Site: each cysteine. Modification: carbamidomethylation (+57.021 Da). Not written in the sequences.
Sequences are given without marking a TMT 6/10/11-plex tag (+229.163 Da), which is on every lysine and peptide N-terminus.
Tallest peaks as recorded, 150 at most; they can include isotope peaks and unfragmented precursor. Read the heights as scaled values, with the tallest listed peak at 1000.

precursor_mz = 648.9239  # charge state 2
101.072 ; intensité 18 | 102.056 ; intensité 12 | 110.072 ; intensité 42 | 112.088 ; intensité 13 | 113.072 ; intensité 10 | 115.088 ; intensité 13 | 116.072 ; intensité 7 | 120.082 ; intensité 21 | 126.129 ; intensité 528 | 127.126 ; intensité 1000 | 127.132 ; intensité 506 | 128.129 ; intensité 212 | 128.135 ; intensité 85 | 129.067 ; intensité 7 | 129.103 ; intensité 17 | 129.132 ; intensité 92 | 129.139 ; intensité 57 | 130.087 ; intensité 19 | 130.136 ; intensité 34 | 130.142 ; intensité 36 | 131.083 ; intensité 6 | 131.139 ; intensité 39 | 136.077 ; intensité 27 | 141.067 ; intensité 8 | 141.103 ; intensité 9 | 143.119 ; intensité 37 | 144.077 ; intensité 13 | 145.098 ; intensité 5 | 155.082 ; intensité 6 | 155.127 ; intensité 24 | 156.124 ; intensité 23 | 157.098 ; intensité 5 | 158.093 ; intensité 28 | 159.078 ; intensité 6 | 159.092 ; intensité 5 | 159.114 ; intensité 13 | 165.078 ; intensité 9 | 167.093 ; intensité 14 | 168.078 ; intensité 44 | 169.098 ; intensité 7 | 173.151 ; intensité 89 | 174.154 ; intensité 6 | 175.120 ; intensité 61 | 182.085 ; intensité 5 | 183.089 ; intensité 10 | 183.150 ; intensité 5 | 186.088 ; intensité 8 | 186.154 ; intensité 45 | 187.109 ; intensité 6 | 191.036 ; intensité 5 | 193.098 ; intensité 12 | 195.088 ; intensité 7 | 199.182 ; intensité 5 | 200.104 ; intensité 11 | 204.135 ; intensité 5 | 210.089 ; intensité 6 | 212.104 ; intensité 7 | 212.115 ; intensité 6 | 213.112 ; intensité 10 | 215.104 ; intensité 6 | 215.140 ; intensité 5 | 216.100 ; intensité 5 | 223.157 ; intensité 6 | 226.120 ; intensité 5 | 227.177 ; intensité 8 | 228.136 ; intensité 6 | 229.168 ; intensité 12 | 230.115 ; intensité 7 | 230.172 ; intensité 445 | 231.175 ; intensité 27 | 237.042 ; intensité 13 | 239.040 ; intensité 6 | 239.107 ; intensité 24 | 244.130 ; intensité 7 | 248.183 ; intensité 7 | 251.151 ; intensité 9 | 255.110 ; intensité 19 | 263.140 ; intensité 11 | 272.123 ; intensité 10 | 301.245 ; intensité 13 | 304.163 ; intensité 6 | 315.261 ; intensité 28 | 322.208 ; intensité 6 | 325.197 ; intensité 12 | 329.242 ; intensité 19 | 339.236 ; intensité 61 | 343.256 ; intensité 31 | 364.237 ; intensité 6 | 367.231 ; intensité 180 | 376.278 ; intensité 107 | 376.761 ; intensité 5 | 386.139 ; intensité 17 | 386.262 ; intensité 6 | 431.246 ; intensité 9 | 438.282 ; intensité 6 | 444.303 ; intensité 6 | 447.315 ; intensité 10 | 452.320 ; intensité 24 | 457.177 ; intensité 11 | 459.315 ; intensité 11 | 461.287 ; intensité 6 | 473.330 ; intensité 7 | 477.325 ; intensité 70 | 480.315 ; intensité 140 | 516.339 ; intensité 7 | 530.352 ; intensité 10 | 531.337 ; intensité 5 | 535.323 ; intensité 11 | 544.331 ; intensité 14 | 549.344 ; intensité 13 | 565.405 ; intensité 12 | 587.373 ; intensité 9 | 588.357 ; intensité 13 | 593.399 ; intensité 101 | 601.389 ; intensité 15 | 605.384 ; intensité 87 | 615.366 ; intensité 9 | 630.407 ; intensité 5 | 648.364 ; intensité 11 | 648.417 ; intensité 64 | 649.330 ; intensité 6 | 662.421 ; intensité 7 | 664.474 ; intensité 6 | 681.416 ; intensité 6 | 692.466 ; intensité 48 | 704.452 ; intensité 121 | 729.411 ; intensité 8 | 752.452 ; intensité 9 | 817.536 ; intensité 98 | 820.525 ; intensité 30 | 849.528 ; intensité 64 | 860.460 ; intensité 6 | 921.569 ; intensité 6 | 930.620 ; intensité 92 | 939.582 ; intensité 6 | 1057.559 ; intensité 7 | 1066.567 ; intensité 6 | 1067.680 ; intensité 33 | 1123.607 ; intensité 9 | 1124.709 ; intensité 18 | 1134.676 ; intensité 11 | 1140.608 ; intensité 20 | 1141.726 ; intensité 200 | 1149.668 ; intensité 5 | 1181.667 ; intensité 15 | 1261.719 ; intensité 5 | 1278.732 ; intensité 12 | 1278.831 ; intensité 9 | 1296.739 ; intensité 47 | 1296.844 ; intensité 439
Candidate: HLIVQTK, 0.99
PTMs: only the fixed ones
Precursor mass error: +0.1 ppm
Matched intensity: 73%
Backbone bonds with an ion: 6 of 6
Organism: Cupriavidus necator
Neutral mass: 1295.833 Da
Matched peaks:
m/z 376.278: y_1+
m/z 477.325: y_2+
m/z 605.384: y_3+
m/z 704.452: y_4+
m/z 817.536: y_5+
m/z 930.620: y_6+
m/z 367.231: b_1+
m/z 480.315: b_2+
m/z 593.399: b_3+
m/z 692.466: b_4+
m/z 820.525: b_5+
m/z 921.569: b_6+
m/z 461.287: b_6++
m/z 459.315: y_2-H2O+
m/z 587.373: y_3-H2O+
m/z 588.357: y_3-NH3+
m/z 339.236: a_1+
m/z 452.320: a_2+
m/z 565.405: a_3+
m/z 664.474: a_4+
m/z 1296.844: parent+
m/z 101.072: imm Q
m/z 110.072: imm H
m/z 230.172: cleaved tag
m/z 126.129: reporter
m/z 127.126: reporter
m/z 127.132: reporter
m/z 128.129: reporter
m/z 128.135: reporter
m/z 129.132: reporter
m/z 129.139: reporter
m/z 130.136: reporter
m/z 130.142: reporter
m/z 131.139: reporter
m/z 231.175: cleaved tag isotope

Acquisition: In terms of species, the sample is from Cupriavidus necator H16. Experimental condition: strain: H16; material: cells. Protease used: trypsin. Mass spectrometer: Q Exactive. These are deconvoluted peaks, so an ion of higher charge, the precursor included, can appear at its 1+ m/z.